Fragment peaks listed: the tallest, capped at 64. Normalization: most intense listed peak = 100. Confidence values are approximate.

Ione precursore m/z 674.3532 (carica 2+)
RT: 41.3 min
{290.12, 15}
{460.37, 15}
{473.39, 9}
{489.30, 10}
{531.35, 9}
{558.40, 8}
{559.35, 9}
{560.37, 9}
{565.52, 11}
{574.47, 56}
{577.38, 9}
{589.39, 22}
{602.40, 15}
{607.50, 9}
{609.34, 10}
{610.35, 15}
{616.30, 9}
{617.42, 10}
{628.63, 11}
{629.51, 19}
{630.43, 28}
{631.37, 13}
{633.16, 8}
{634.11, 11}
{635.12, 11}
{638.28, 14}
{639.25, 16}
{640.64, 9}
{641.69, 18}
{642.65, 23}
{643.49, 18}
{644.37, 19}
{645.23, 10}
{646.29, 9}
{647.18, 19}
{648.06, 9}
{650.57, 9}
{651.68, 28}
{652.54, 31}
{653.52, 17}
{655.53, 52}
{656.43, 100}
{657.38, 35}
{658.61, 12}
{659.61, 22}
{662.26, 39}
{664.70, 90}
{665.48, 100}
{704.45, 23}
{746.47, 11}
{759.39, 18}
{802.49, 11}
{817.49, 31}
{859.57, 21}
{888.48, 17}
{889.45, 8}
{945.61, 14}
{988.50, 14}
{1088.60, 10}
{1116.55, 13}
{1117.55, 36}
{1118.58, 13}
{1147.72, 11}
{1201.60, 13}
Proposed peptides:
1. AESDKIDESLLK: confident
PTMs: none
Molecular formula: C57H98N14O23
Calculated mass: 1346.6929 Da
Mass error: -0.8 ppm
Cleavages seen: 8 of 11
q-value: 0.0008
Neutral mass: 1346.692 Da
Peaks accounted for:
  460.37 y4
  473.39 y8++
  531.35 b5
  574.47 y10++
  589.39 y5
  644.37 b6
  645.23 b6 13C
  665.48 prec-H2O++
  704.45 y6
  759.39 b7
  817.49 y7
  888.48 b8
  889.45 b8 13C
  945.61 y8
  1088.60 b10
  1147.72 y10
  1201.60 b11

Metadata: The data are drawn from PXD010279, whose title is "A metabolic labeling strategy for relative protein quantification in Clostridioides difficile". Species sampled: Clostridioides difficile 630. Recorded for this sample: strain: 630Δerm; material: cells; extract: cytosolic protein fraction; medium: brain heart infusion (BHI) complex medium; time: early stationary phase; internal standard: 15N-labelled cells grown on 15N-CDCM. The protein sample was treated with trypsin for digestion. Measured on LTQ Orbitrap Velos (CID). Fragment m/z values are accurate only to about 0.5.